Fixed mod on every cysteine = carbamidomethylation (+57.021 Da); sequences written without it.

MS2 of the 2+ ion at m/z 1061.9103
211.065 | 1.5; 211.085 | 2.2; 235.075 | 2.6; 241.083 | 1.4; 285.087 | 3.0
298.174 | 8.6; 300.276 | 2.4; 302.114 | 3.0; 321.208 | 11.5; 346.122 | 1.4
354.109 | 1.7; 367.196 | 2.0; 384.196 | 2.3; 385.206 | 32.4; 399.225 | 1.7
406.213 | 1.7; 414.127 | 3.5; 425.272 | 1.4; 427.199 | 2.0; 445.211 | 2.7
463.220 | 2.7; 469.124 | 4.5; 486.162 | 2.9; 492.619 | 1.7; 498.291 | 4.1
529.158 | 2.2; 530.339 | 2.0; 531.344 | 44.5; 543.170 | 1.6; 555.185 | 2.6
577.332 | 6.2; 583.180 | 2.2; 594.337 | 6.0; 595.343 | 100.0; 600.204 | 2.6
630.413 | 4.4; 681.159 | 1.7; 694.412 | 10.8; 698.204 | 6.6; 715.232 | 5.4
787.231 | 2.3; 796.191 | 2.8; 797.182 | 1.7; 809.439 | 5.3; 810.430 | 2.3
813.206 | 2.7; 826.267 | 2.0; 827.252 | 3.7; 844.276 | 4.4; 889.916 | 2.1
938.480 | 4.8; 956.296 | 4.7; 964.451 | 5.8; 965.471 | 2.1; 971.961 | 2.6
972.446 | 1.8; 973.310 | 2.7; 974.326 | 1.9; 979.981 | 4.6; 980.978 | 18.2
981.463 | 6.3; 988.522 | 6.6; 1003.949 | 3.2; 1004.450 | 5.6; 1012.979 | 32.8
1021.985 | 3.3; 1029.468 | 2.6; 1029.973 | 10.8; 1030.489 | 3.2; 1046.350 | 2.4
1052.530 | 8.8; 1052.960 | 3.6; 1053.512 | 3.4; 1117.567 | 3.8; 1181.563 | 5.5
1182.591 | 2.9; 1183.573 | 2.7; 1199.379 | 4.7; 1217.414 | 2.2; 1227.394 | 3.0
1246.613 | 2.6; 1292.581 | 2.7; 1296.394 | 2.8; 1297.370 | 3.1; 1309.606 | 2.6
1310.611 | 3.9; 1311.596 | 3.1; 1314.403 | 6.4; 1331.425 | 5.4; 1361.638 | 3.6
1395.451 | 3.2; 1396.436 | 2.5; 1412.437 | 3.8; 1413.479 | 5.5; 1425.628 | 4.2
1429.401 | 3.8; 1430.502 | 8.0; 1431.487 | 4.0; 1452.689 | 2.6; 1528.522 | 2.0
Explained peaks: 298.174 = y2+, 385.206 = y3+, 498.291 = y4+, 595.343 = y5+, 694.412 = y6+, 809.439 = y7+, 938.480 = y8+, 1052.530 = y9+, 1181.563 = y10+, 1310.611 = y11+, 1425.628 = y12+, 302.114 = b2+, 813.206 = b6+, 1429.401 = b11+, 321.208 = y3-CH4SO+, 367.196 = y3-H2O+, 531.344 = y5-CH4SO+, 577.332 = y5-H2O+, 630.413 = y6-CH4SO+, 988.522 = y9-CH4SO+, 1117.567 = y10-CH4SO+, 1246.613 = y11-CH4SO+, 1361.638 = y12-CH4SO+, 486.162 = b4-H3PO4+, 600.204 = b5-H3PO4+, 681.159 = b5-NH3+, 715.232 = b6-H3PO4+, 796.191 = b6-NH3+, 844.276 = b7-H3PO4+, 973.310 = b8-H3PO4+, 1331.425 = b11-H3PO4+, 1430.502 = b12-H3PO4+, 235.075 = int. SM[Oxidation], 445.211 = int. PISM[Oxidation]
Candidates:
- WDS[Phospho]DNDEENEDVPISM[Oxidation]K[Label:2H(4)], probability 0.99
Calculated mass: 2121.8024 Da | Cleavages seen: 12 of 16 | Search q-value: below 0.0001 | Species: Homo sapiens | Measured neutral mass: 2121.806 Da | Order taken from the database: W1-D2, S3-N5, M16-K17

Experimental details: Sampled organism(s): Homo sapiens. Recorded for this sample: strain: Jurkat (CD22BBz CAR clone) co-incubated with NALM6; material: cells; time: 15 min co-incubation; extract: phosphopeptides (TiO2 and Fe-NTA enrichment); fraction: high pH fraction 5. The sample was digested using trypsin. Mass spectrometer: Q Exactive HF-X. Fragmentation method: HCD.